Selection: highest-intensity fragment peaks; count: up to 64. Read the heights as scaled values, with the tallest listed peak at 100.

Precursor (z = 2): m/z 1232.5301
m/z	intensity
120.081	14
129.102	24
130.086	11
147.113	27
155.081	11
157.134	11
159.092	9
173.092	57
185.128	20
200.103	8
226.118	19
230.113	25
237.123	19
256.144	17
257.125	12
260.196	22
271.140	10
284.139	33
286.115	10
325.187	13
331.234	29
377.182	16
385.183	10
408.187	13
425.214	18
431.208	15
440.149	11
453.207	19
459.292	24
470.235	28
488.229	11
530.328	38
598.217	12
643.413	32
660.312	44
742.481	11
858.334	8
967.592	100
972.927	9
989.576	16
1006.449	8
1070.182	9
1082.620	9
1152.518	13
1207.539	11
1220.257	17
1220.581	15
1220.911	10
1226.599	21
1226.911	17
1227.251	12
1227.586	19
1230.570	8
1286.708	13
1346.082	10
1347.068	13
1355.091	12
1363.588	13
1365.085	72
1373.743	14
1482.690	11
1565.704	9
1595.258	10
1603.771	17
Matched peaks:
- y2, 173.092
- y3, 230.113
- y4, 377.182
- y6, 660.312
- b3, 440.149
- b5, 598.217
- b7, 858.334
- y2-H2O, 155.081
- imm F, 120.081
- imm W, 159.092
First choice: YEM[Oxidation]ASPYTFQGEQQQPWFGPG - 0.90
Molecular formula: C113H150N26O35S
Calculated mass: 2463.0478 Da
Mass error: -0.9 ppm
Cleavages seen: 7 of 20
Neutral mass: 2463.046 Da
Peptide ends: one end was not made by the enzyme
Stretches of unproven order: Y1-M3, A4-S5, P6-Y7, T8-Q15, P16-W17, P20-G21

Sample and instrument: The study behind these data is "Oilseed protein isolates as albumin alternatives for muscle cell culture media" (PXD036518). Conditions of this sample: organism: Brassica napus; material: rapeseed protein isolate; extract: alkaline extraction, acid precipitation, soluble at pH 7.2, ultrafiltration 3 kDa. Digestion: trypsin. Mass spectrometer: Orbitrap Exploris 480. Fragmentation method: HCD.